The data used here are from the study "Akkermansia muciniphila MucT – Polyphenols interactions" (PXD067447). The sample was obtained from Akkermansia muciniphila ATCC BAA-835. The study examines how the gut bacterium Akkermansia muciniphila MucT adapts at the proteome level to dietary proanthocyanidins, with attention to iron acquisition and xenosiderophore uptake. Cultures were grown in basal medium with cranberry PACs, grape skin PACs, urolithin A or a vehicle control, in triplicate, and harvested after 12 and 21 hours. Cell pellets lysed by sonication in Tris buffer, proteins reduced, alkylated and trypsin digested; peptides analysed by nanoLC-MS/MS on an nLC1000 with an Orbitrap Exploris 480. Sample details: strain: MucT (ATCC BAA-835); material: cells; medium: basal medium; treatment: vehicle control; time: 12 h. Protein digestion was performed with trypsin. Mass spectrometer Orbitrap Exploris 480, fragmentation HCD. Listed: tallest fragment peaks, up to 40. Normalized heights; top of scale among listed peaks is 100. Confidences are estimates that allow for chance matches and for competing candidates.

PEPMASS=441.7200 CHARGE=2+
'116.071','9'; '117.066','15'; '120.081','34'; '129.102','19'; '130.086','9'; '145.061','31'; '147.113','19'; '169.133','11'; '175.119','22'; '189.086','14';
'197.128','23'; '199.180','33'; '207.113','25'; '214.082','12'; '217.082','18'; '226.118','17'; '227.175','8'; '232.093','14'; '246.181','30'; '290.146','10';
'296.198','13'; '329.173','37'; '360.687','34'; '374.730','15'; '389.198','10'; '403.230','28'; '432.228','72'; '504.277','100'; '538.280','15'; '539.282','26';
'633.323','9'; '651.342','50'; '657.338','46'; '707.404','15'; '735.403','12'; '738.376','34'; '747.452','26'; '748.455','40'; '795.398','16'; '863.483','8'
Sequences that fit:
1) SGSFTLDR | 0.99
Calculated mass: 881.4243 Da; Precursor mass error: +1.3 ppm; Explained intensity: 42%; Species: Akkermansia muciniphila
Peak annotations: a2+ at 117.066, immonium F at 120.081, b2+ at 145.061, y1+ at 175.119, b3-H2O+ at 214.082, b3+ at 232.093, y2+ at 290.146, y6-H2O++ at 360.687, y7-H2O++ at 389.198, y3+ at 403.230, y4+ at 504.277, y5+ at 651.342, y6+ at 738.376, y7+ at 795.398